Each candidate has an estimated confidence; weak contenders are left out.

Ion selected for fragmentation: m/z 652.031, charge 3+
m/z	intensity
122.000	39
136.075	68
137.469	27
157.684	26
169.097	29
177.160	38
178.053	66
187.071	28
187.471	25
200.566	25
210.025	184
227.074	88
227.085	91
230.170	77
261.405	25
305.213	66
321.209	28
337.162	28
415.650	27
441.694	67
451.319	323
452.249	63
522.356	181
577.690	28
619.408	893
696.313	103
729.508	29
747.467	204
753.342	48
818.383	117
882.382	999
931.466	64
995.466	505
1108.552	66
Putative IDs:
* [TMTpro]-M[Oxidation]EDGEILVGAPAK[TMTpro], high
Intensity explained: 79%
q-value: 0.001
Observed mass: 1953.071 Da
Cleavage: one end was not made by the enzyme
Interpreted peaks:
169.097	int AP
187.071	int GE
305.213	whole tag
451.319	y1
452.249	b1
522.356	y2
619.408	y3
696.313	b3
747.467	y5
753.342	b4
818.383	b5-64
882.382	b5
931.466	b6-64
995.466	b6
1108.552	b7

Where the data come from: The proteins underwent trypsin digestion. MS used: Orbitrap Exploris 480. These are deconvoluted peaks, so an ion of higher charge, the precursor included, can appear at its 1+ m/z.